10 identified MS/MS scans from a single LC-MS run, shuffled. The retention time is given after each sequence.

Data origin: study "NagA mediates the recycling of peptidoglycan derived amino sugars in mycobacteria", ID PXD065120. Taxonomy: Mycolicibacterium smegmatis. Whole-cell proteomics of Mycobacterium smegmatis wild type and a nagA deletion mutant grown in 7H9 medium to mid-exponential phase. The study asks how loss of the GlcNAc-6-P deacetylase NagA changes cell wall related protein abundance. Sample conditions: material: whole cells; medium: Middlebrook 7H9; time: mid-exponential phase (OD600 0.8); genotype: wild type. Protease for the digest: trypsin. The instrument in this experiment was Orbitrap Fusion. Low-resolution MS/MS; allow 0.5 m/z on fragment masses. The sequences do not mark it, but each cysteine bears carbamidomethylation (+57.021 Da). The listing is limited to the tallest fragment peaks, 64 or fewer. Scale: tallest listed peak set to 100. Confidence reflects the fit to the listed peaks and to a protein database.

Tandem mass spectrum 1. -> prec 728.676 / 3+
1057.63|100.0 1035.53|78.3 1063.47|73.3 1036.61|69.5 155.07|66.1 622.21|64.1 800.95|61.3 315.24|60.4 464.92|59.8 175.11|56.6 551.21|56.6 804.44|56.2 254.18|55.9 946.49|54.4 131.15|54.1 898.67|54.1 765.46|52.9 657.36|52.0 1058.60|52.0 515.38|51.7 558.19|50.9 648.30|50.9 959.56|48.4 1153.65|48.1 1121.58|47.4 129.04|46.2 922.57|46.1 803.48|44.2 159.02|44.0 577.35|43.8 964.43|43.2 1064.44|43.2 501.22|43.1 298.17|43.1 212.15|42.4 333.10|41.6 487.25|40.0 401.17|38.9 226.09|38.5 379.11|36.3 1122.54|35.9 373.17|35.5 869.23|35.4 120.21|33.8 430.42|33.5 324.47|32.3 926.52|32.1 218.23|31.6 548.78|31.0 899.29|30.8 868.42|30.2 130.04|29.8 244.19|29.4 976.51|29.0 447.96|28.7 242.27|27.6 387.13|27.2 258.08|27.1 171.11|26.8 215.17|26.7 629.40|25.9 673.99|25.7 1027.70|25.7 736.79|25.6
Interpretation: RDDNFQTSVPGVFVAGDM(+15.99)GR
Probability: 99%
Peak annotations:
1057.63|100.0[?] 1035.53|78.3[?] 1063.47|73.3[b9] 1036.61|69.5[?] 155.07|66.1[?] 622.21|64.1[y6] 800.95|61.3[?] 315.24|60.4[?] 464.92|59.8[?] 175.11|56.6[y1] 551.21|56.6[y5] 804.44|56.2[?] 254.18|55.9[?] 946.49|54.4[?] 131.15|54.1[?] 898.67|54.1[?] 765.46|52.9[?] 657.36|52.0[?] 1058.60|52.0[?] 515.38|51.7[?] 558.19|50.9[?] 648.30|50.9[b5] 959.56|48.4[?] 1153.65|48.1[?] 1121.58|47.4[y11] 129.04|46.2[a1] 922.57|46.1[?] 803.48|44.2[?] 159.02|44.0[?] 577.35|43.8[?] 964.43|43.2[b8] 1064.44|43.2[b9 isotope] 501.22|43.1[b4] 298.17|43.1[?] 212.15|42.4[?] 333.10|41.6[?] 487.25|40.0[?] 401.17|38.9[?] 226.09|38.5[?] 379.11|36.3[y3] 1122.54|35.9[y11 isotope] 373.17|35.5[?] 869.23|35.4[?] 120.21|33.8[imm(F)] 430.42|33.5[?] 324.47|32.3[?] 926.52|32.1[?] 218.23|31.6[?] 548.78|31.0[?] 899.29|30.8[y17^2] 868.42|30.2[y8] 130.04|29.8[?] 244.19|29.4[a2] 976.51|29.0[?] 447.96|28.7[?] 242.27|27.6[b4-H2O^2] 387.13|27.2[b3] 258.08|27.1[?] 171.11|26.8[?] 215.17|26.7[y2-NH3] 629.40|25.9[?] 673.99|25.7[?] 1027.70|25.7[?] 736.79|25.6[?]
RT (min): 65.4

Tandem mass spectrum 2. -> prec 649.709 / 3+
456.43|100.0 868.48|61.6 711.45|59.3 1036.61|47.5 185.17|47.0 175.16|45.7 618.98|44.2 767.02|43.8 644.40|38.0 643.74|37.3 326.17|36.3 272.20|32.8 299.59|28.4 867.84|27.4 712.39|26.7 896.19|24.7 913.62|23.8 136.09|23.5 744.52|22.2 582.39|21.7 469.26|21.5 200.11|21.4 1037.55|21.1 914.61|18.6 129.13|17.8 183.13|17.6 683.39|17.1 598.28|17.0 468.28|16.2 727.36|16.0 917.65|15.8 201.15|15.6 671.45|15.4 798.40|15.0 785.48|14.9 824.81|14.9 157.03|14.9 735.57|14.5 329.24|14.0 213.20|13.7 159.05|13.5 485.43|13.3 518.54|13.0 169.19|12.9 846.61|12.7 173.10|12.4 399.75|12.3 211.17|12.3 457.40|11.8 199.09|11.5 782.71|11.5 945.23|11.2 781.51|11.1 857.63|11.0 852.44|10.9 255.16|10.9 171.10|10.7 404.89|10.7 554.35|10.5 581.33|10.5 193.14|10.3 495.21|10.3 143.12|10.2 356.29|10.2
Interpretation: RVVNLEPIDLAELGRPR
Probability: 99%
Peak annotations:
456.43|100.0[y8^2] 868.48|61.6[?] 711.45|59.3[b6] 1036.61|47.5[b9] 185.17|47.0[?] 175.16|45.7[y1] 618.98|44.2[y11^2] 767.02|43.8[?] 644.40|38.0[?] 643.74|37.3[p-H2O^3] 326.17|36.3[?] 272.20|32.8[y2] 299.59|28.4[?] 867.84|27.4[?] 712.39|26.7[b6 isotope] 896.19|24.7[y16^2] 913.62|23.8[?] 136.09|23.5[?] 744.52|22.2[?] 582.39|21.7[b5] 469.26|21.5[b4] 200.11|21.4[?] 1037.55|21.1[b9 isotope] 914.61|18.6[?] 129.13|17.8[?] 183.13|17.6[?] 683.39|17.1[y12^2] 598.28|17.0[?] 468.28|16.2[y4-NH3] 727.36|16.0[y6] 917.65|15.8[?] 201.15|15.6[?] 671.45|15.4[?] 798.40|15.0[y7] 785.48|14.9[?] 824.81|14.9[?] 157.03|14.9[?] 735.57|14.5[?] 329.24|14.0[?] 213.20|13.7[?] 159.05|13.5[?] 485.43|13.3[y4] 518.54|13.0[?] 169.19|12.9[?] 846.61|12.7[y15^2] 173.10|12.4[?] 399.75|12.3[y7^2] 211.17|12.3[?] 457.40|11.8[?] 199.09|11.5[?] 782.71|11.5[?] 945.23|11.2[?] 781.51|11.1[?] 857.63|11.0[?] 852.44|10.9[?] 255.16|10.9[y2-NH3] 171.10|10.7[?] 404.89|10.7[b7^2] 554.35|10.5[?] 581.33|10.5[y5-NH3] 193.14|10.3[?] 495.21|10.3[?] 143.12|10.2[?] 356.29|10.2[b6^2]
RT (min): 66.8

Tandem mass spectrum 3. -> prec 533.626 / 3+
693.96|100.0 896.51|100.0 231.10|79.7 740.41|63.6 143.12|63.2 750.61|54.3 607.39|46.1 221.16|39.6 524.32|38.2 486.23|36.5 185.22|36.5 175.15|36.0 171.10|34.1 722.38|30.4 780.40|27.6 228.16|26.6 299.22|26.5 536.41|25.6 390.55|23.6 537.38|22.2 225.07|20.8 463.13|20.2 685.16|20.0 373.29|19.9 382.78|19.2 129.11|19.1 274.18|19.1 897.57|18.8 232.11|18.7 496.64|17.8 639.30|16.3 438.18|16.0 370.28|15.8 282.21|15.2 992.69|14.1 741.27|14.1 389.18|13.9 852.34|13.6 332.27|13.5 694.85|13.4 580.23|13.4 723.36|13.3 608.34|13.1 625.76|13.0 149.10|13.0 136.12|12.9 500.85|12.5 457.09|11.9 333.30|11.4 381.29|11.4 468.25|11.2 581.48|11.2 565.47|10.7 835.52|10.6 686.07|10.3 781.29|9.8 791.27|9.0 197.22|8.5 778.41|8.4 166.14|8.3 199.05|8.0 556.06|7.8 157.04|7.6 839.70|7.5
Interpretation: VLHREELDAYVVR
Probability: 99%
Peak annotations:
693.96|100.0[y11^2] 896.51|100.0[?] 231.10|79.7[?] 740.41|63.6[?] 143.12|63.2[?] 750.61|54.3[y12^2] 607.39|46.1[y5] 221.16|39.6[?] 524.32|38.2[?] 486.23|36.5[?] 185.22|36.5[a2] 175.15|36.0[y1] 171.10|34.1[?] 722.38|30.4[y6] 780.40|27.6[?] 228.16|26.6[?] 299.22|26.5[?] 536.41|25.6[y4] 390.55|23.6[?] 537.38|22.2[?] 225.07|20.8[?] 463.13|20.2[?] 685.16|20.0[?] 373.29|19.9[y3] 382.78|19.2[b6^2] 129.11|19.1[?] 274.18|19.1[y2] 897.57|18.8[?] 232.11|18.7[?] 496.64|17.8[?] 639.30|16.3[?] 438.18|16.0[?] 370.28|15.8[?] 282.21|15.2[?] 992.69|14.1[b8] 741.27|14.1[?] 389.18|13.9[?] 852.34|13.6[?] 332.27|13.5[b3-H2O] 694.85|13.4[?] 580.23|13.4[?] 723.36|13.3[y6 isotope] 608.34|13.1[y5 isotope] 625.76|13.0[?] 149.10|13.0[?] 136.12|12.9[imm(Y)] 500.85|12.5[?] 457.09|11.9[?] 333.30|11.4[?] 381.29|11.4[?] 468.25|11.2[?] 581.48|11.2[?] 565.47|10.7[?] 835.52|10.6[y7] 686.07|10.3[?] 781.29|9.8[?] 791.27|9.0[?] 197.22|8.5[?] 778.41|8.4[?] 166.14|8.3[?] 199.05|8.0[?] 556.06|7.8[?] 157.04|7.6[y1-H2O] 839.70|7.5[?]
RT (min): 36.6

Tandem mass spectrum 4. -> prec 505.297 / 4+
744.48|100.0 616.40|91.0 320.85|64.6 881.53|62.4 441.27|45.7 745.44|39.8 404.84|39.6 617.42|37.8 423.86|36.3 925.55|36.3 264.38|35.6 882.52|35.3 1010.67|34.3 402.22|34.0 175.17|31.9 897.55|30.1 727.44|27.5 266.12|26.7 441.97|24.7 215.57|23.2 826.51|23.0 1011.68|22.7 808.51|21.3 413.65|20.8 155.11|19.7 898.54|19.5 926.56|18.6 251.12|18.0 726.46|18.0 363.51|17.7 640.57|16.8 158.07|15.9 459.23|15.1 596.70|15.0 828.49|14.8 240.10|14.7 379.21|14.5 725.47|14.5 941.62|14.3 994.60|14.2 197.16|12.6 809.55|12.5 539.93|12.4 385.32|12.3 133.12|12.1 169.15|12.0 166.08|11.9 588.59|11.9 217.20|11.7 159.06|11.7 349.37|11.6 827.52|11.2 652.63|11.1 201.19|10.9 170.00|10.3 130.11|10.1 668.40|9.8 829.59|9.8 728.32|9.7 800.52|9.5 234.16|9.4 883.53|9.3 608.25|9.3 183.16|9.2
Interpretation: VPFRGPLGTVIHQLTGGLR
Probability: 99%
Peak annotations:
744.48|100.0[y7] 616.40|91.0[y6] 320.85|64.6[?] 881.53|62.4[y8] 441.27|45.7[y8^2] 745.44|39.8[y7 isotope] 404.84|39.6[?] 617.42|37.8[y6 isotope] 423.86|36.3[?] 925.55|36.3[b9] 264.38|35.6[?] 882.52|35.3[y8 isotope] 1010.67|34.3[?] 402.22|34.0[y4] 175.17|31.9[y1] 897.55|30.1[?] 727.44|27.5[y7-NH3] 266.12|26.7[?] 441.97|24.7[?] 215.57|23.2[?] 826.51|23.0[?] 1011.68|22.7[?] 808.51|21.3[?] 413.65|20.8[?] 155.11|19.7[?] 898.54|19.5[?] 926.56|18.6[b9 isotope] 251.12|18.0[?] 726.46|18.0[y7-H2O] 363.51|17.7[?] 640.57|16.8[?] 158.07|15.9[?] 459.23|15.1[?] 596.70|15.0[?] 828.49|14.8[?] 240.10|14.7[?] 379.21|14.5[?] 725.47|14.5[?] 941.62|14.3[?] 994.60|14.2[y9] 197.16|12.6[b2] 809.55|12.5[?] 539.93|12.4[?] 385.32|12.3[?] 133.12|12.1[?] 169.15|12.0[a2] 166.08|11.9[?] 588.59|11.9[?] 217.20|11.7[?] 159.06|11.7[?] 349.37|11.6[?] 827.52|11.2[?] 652.63|11.1[?] 201.19|10.9[?] 170.00|10.3[?] 130.11|10.1[?] 668.40|9.8[?] 829.59|9.8[?] 728.32|9.7[y7-NH3 isotope] 800.52|9.5[?] 234.16|9.4[?] 883.53|9.3[?] 608.25|9.3[?] 183.16|9.2[?]
RT (min): 85.4

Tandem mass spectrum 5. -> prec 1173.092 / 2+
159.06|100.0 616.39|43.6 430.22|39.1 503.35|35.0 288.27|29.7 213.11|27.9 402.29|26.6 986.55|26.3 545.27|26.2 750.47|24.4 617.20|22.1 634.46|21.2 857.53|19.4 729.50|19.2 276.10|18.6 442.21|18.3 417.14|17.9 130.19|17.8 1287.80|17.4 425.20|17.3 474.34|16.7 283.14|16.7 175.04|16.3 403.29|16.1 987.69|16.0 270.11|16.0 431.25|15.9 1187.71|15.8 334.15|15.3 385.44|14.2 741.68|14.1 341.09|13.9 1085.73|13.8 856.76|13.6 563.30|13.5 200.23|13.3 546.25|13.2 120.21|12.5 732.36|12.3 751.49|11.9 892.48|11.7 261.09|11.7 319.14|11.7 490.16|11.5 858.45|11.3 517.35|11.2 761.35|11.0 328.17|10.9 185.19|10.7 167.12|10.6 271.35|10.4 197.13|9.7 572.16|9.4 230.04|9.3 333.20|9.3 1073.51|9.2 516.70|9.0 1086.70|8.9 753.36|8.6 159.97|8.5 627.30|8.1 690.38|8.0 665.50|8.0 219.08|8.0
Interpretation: AGFWTAPDPDTTVEQLLTNLR
Probability: 99%
Peak annotations:
159.06|100.0[imm(W)] 616.39|43.6[y5] 430.22|39.1[?] 503.35|35.0[y4] 288.27|29.7[y2] 213.11|27.9[?] 402.29|26.6[y3] 986.55|26.3[y8] 545.27|26.2[b5-H2O] 750.47|24.4[y13^2] 617.20|22.1[y5 isotope] 634.46|21.2[b6] 857.53|19.4[y7] 729.50|19.2[y6] 276.10|18.6[b3] 442.21|18.3[?] 417.14|17.9[?] 130.19|17.8[?] 1287.80|17.4[y11] 425.20|17.3[?] 474.34|16.7[?] 283.14|16.7[?] 175.04|16.3[y1] 403.29|16.1[?] 987.69|16.0[y8 isotope] 270.11|16.0[?] 431.25|15.9[?] 1187.71|15.8[?] 334.15|15.3[?] 385.44|14.2[?] 741.68|14.1[?] 341.09|13.9[?] 1085.73|13.8[y9] 856.76|13.6[y15^2] 563.30|13.5[b5] 200.23|13.3[?] 546.25|13.2[?] 120.21|12.5[imm(F)] 732.36|12.3[?] 751.49|11.9[?] 892.48|11.7[?] 261.09|11.7[?] 319.14|11.7[?] 490.16|11.5[?] 858.45|11.3[y7 isotope] 517.35|11.2[?] 761.35|11.0[?] 328.17|10.9[?] 185.19|10.7[?] 167.12|10.6[?] 271.35|10.4[?] 197.13|9.7[?] 572.16|9.4[?] 230.04|9.3[?] 333.20|9.3[?] 1073.51|9.2[?] 516.70|9.0[?] 1086.70|8.9[y9 isotope] 753.36|8.6[?] 159.97|8.5[?] 627.30|8.1[?] 690.38|8.0[?] 665.50|8.0[?] 219.08|8.0[?]
RT (min): 109.2

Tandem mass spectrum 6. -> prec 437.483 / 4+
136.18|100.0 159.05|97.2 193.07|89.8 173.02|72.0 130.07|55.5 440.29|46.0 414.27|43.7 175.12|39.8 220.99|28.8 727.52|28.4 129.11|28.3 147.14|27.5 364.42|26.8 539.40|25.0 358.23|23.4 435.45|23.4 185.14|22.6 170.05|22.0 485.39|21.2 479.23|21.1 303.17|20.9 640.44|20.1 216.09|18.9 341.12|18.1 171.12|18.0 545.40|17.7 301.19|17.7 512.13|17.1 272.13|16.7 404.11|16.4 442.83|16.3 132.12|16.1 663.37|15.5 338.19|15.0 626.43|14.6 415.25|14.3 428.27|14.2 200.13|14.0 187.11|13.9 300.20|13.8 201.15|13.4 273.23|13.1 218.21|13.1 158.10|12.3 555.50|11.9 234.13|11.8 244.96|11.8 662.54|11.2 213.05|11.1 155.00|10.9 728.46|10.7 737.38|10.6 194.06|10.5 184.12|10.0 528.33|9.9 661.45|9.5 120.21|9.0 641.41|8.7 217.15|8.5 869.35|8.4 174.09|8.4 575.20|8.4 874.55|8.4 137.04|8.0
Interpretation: WLGGMLTNFSTVHKR
Probability: 99%
Peak annotations:
136.18|100.0[?] 159.05|97.2[imm(W)] 193.07|89.8[?] 173.02|72.0[?] 130.07|55.5[?] 440.29|46.0[y3] 414.27|43.7[b4] 175.12|39.8[y1] 220.99|28.8[?] 727.52|28.4[y6] 129.11|28.3[?] 147.14|27.5[?] 364.42|26.8[?] 539.40|25.0[y4] 358.23|23.4[?] 435.45|23.4[?] 185.14|22.6[?] 170.05|22.0[?] 485.39|21.2[?] 479.23|21.1[?] 303.17|20.9[y2] 640.44|20.1[y5] 216.09|18.9[?] 341.12|18.1[?] 171.12|18.0[?] 545.40|17.7[?] 301.19|17.7[?] 512.13|17.1[?] 272.13|16.7[?] 404.11|16.4[?] 442.83|16.3[?] 132.12|16.1[?] 663.37|15.5[?] 338.19|15.0[?] 626.43|14.6[?] 415.25|14.3[b4 isotope] 428.27|14.2[?] 200.13|14.0[?] 187.11|13.9[?] 300.20|13.8[b2] 201.15|13.4[?] 273.23|13.1[?] 218.21|13.1[?] 158.10|12.3[y1-NH3] 555.50|11.9[?] 234.13|11.8[?] 244.96|11.8[?] 662.54|11.2[?] 213.05|11.1[?] 155.00|10.9[?] 728.46|10.7[y6 isotope] 737.38|10.6[?] 194.06|10.5[?] 184.12|10.0[?] 528.33|9.9[?] 661.45|9.5[?] 120.21|9.0[imm(F)] 641.41|8.7[y5 isotope] 217.15|8.5[?] 869.35|8.4[?] 174.09|8.4[?] 575.20|8.4[?] 874.55|8.4[y7] 137.04|8.0[?]
RT (min): 58.8

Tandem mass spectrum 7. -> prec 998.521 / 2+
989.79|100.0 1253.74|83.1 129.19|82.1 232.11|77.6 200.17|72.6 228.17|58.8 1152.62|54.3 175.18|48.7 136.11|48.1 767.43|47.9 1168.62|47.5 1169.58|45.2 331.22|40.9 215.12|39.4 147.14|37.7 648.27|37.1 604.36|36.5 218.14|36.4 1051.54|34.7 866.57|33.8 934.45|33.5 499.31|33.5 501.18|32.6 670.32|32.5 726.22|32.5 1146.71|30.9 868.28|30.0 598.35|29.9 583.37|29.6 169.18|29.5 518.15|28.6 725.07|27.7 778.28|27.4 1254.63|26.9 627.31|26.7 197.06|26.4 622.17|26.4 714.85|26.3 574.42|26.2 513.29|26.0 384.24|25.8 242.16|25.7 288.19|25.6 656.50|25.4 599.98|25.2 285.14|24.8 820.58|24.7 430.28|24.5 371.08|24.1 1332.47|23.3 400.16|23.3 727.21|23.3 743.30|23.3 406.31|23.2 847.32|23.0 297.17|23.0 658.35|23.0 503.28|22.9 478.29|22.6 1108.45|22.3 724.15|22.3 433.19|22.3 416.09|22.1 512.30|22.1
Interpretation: NLSGSANVTTGQVYSSVIAK
Probability: 99%
Peak annotations:
989.79|100.0[p-H2O^2] 1253.74|83.1[y12] 129.19|82.1[y1-H2O] 232.11|77.6[?] 200.17|72.6[a2] 228.17|58.8[b2] 1152.62|54.3[y11] 175.18|48.7[?] 136.11|48.1[imm(Y)] 767.43|47.9[y7] 1168.62|47.5[?] 1169.58|45.2[?] 331.22|40.9[y3] 215.12|39.4[?] 147.14|37.7[y1] 648.27|37.1[?] 604.36|36.5[y6] 218.14|36.4[y2] 1051.54|34.7[y10] 866.57|33.8[y8] 934.45|33.5[?] 499.31|33.5[?] 501.18|32.6[?] 670.32|32.5[?] 726.22|32.5[?] 1146.71|30.9[?] 868.28|30.0[?] 598.35|29.9[?] 583.37|29.6[?] 169.18|29.5[?] 518.15|28.6[?] 725.07|27.7[y14-H2O^2] 778.28|27.4[?] 1254.63|26.9[y12 isotope] 627.31|26.7[b7-NH3] 197.06|26.4[?] 622.17|26.4[?] 714.85|26.3[?] 574.42|26.2[?] 513.29|26.0[b6-NH3] 384.24|25.8[?] 242.16|25.7[?] 288.19|25.6[?] 656.50|25.4[?] 599.98|25.2[?] 285.14|24.8[?] 820.58|24.7[?] 430.28|24.5[y4] 371.08|24.1[?] 1332.47|23.3[?] 400.16|23.3[?] 727.21|23.3[?] 743.30|23.3[b8] 406.31|23.2[?] 847.32|23.0[?] 297.17|23.0[b3-H2O] 658.35|23.0[?] 503.28|22.9[?] 478.29|22.6[?] 1108.45|22.3[?] 724.15|22.3[?] 433.19|22.3[?] 416.09|22.1[?] 512.30|22.1[b6-H2O]
RT (min): 60.0

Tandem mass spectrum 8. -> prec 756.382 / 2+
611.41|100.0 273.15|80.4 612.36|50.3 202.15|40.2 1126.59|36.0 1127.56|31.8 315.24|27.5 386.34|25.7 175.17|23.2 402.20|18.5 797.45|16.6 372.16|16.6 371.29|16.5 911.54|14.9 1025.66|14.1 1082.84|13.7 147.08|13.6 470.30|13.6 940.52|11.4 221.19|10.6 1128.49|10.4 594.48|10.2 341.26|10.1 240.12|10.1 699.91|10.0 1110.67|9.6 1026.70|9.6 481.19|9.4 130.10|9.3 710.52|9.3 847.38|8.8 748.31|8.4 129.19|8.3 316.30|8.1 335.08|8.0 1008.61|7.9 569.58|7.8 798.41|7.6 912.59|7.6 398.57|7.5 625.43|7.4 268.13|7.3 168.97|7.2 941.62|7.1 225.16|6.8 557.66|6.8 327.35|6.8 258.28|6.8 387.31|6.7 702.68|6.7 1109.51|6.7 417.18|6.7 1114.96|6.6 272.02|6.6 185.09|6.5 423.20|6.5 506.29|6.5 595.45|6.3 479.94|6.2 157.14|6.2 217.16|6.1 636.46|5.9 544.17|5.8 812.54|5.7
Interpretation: SNAITNNSVPGAPNR
Probability: 99%
Peak annotations:
611.41|100.0[y6] 273.15|80.4[b3] 612.36|50.3[y6 isotope] 202.15|40.2[b2] 1126.59|36.0[y11] 1127.56|31.8[y11 isotope] 315.24|27.5[?] 386.34|25.7[y3 or b4] 175.17|23.2[y1] 402.20|18.5[?] 797.45|16.6[y8] 372.16|16.6[?] 371.29|16.5[?] 911.54|14.9[y9] 1025.66|14.1[y10] 1082.84|13.7[?] 147.08|13.6[?] 470.30|13.6[b5-NH3] 940.52|11.4[?] 221.19|10.6[?] 1128.49|10.4[?] 594.48|10.2[?] 341.26|10.1[?] 240.12|10.1[?] 699.91|10.0[?] 1110.67|9.6[?] 1026.70|9.6[y10 isotope] 481.19|9.4[?] 130.10|9.3[?] 710.52|9.3[y7] 847.38|8.8[?] 748.31|8.4[?] 129.19|8.3[?] 316.30|8.1[?] 335.08|8.0[?] 1008.61|7.9[y10-NH3] 569.58|7.8[?] 798.41|7.6[y8 isotope] 912.59|7.6[y9 isotope] 398.57|7.5[?] 625.43|7.4[?] 268.13|7.3[?] 168.97|7.2[?] 941.62|7.1[?] 225.16|6.8[?] 557.66|6.8[?] 327.35|6.8[?] 258.28|6.8[?] 387.31|6.7[?] 702.68|6.7[?] 1109.51|6.7[?] 417.18|6.7[?] 1114.96|6.6[?] 272.02|6.6[?] 185.09|6.5[b2-NH3] 423.20|6.5[?] 506.29|6.5[?] 595.45|6.3[?] 479.94|6.2[?] 157.14|6.2[y1-H2O] 217.16|6.1[?] 636.46|5.9[?] 544.17|5.8[?] 812.54|5.7[?]
RT (min): 30.4

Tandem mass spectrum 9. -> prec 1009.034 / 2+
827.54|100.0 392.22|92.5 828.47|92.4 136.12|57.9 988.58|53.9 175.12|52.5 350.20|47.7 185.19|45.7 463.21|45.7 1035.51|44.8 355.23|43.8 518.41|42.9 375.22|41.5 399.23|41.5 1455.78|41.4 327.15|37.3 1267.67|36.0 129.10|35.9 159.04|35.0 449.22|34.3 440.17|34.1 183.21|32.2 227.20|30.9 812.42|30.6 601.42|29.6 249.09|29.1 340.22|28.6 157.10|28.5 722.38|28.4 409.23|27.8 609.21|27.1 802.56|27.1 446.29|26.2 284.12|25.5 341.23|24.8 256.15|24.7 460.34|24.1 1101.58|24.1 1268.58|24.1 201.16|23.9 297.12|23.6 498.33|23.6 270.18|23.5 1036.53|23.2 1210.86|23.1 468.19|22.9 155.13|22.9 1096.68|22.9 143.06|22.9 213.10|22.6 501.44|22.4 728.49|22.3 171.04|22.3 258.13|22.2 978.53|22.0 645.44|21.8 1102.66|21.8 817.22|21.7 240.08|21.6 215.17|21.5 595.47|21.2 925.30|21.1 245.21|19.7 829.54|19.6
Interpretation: IYDAVPGTVIGEINDVVSR
Probability: 99%
Peak annotations:
827.54|100.0[?] 392.22|92.5[b3] 828.47|92.4[?] 136.12|57.9[imm(Y)] 988.58|53.9[y9] 175.12|52.5[y1] 350.20|47.7[?] 185.19|45.7[?] 463.21|45.7[b4] 1035.51|44.8[?] 355.23|43.8[?] 518.41|42.9[?] 375.22|41.5[?] 399.23|41.5[?] 1455.78|41.4[y14] 327.15|37.3[?] 1267.67|36.0[?] 129.10|35.9[?] 159.04|35.0[?] 449.22|34.3[?] 440.17|34.1[?] 183.21|32.2[?] 227.20|30.9[?] 812.42|30.6[?] 601.42|29.6[?] 249.09|29.1[a2] 340.22|28.6[?] 157.10|28.5[y1-H2O] 722.38|28.4[?] 409.23|27.8[?] 609.21|27.1[?] 802.56|27.1[y7] 446.29|26.2[?] 284.12|25.5[?] 341.23|24.8[?] 256.15|24.7[?] 460.34|24.1[y4] 1101.58|24.1[y10] 1268.58|24.1[?] 201.16|23.9[?] 297.12|23.6[?] 498.33|23.6[?] 270.18|23.5[?] 1036.53|23.2[?] 1210.86|23.1[?] 468.19|22.9[?] 155.13|22.9[?] 1096.68|22.9[?] 143.06|22.9[?] 213.10|22.6[?] 501.44|22.4[?] 728.49|22.3[y14^2] 171.04|22.3[?] 258.13|22.2[?] 978.53|22.0[?] 645.44|21.8[?] 1102.66|21.8[?] 817.22|21.7[?] 240.08|21.6[?] 215.17|21.5[?] 595.47|21.2[?] 925.30|21.1[?] 245.21|19.7[y2-NH3] 829.54|19.6[?]
RT (min): 103.2

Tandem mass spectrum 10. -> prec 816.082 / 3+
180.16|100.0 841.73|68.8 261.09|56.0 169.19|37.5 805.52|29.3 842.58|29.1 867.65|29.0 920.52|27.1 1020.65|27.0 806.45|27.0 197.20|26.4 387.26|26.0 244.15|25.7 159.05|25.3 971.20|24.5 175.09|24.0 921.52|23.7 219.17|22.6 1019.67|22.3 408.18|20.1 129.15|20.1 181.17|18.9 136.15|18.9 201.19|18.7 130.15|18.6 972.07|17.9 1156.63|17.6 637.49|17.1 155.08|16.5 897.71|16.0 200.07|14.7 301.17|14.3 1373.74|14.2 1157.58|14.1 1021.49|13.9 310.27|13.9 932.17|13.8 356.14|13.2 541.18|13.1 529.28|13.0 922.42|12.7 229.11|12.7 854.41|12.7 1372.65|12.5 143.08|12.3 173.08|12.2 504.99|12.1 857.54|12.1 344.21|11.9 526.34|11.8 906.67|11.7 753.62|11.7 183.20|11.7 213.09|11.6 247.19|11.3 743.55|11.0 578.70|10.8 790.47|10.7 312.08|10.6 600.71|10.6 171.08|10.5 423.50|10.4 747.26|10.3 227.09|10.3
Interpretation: LM(+15.99)FVEEPVLSEHVDGFVDVLR
Probability: 99%
Peak annotations:
180.16|100.0[?] 841.73|68.8[y15^2] 261.09|56.0[b2] 169.19|37.5[?] 805.52|29.3[y7] 842.58|29.1[?] 867.65|29.0[?] 920.52|27.1[y8] 1020.65|27.0[?] 806.45|27.0[?] 197.20|26.4[?] 387.26|26.0[y3] 244.15|25.7[?] 159.05|25.3[?] 971.20|24.5[?] 175.09|24.0[y1] 921.52|23.7[?] 219.17|22.6[?] 1019.67|22.3[y9] 408.18|20.1[b3] 129.15|20.1[?] 181.17|18.9[?] 136.15|18.9[?] 201.19|18.7[?] 130.15|18.6[?] 972.07|17.9[?] 1156.63|17.6[y10] 637.49|17.1[?] 155.08|16.5[?] 897.71|16.0[?] 200.07|14.7[?] 301.17|14.3[y5^2] 1373.74|14.2[?] 1157.58|14.1[y10 isotope] 1021.49|13.9[?] 310.27|13.9[?] 932.17|13.8[?] 356.14|13.2[?] 541.18|13.1[?] 529.28|13.0[?] 922.42|12.7[?] 229.11|12.7[?] 854.41|12.7[?] 1372.65|12.5[y12] 143.08|12.3[?] 173.08|12.2[?] 504.99|12.1[?] 857.54|12.1[?] 344.21|11.9[?] 526.34|11.8[?] 906.67|11.7[?] 753.62|11.7[?] 183.20|11.7[?] 213.09|11.6[?] 247.19|11.3[?] 743.55|11.0[y13^2] 578.70|10.8[y10^2] 790.47|10.7[?] 312.08|10.6[?] 600.71|10.6[?] 171.08|10.5[?] 423.50|10.4[?] 747.26|10.3[b6-H2O] 227.09|10.3[?]
RT (min): 102.4